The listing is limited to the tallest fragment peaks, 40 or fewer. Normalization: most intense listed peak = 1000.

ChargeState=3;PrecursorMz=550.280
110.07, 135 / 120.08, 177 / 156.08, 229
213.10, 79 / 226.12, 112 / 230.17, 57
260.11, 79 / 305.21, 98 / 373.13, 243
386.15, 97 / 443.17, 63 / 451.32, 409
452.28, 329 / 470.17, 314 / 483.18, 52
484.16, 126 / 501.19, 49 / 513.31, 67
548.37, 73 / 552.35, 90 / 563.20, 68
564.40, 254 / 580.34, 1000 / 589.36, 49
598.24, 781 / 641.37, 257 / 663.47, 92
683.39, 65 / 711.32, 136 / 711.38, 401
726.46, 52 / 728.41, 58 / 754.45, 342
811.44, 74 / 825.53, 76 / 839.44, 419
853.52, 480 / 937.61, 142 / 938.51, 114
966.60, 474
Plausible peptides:
* (tmtpro)-FQMQVLPQC(cam)GH (confidence 99%)
Mods: a TMTpro tag on the N-terminus and carbamidomethylation on C9
Molecular formula: C66[13C]7H114N18[15N]2O19S2
Monoisotopic mass: 1647.8186 Da
Share of listed intensity explained: 60%
Backbone bonds with an ion: 10 of 10
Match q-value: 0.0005
Peptide ends: one end was not made by the enzyme
Residues whose order the peaks leave open: none
Assigned peaks:
imm. H	110.07
imm. F	120.08
y1	156.08
y2	213.10
int(PQ)	226.12
int(QM)	260.11
intact tag	305.21
y3	373.13
int(PQC(cam))	386.15
int(PQC(cam)G)	443.17
b1	452.28
y4-H2O	483.18
y4-NH3	484.16
y4	501.19
a2	552.35
b2	580.34
y5	598.24
a3	683.39
y6	711.32
b3	711.38
a4	811.44
b4	839.44
b5	938.51

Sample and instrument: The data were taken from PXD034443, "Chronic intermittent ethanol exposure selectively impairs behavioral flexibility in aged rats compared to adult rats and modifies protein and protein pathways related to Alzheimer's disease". Sample from Rattus norvegicus. Experimental condition: material: hippocampus; time: aged (70 weeks old at start); tmt mix: ethanol gavage and water gavage rats; fraction: 10. Protease for the digest: trypsin. The measurements were made on Q Exactive HF.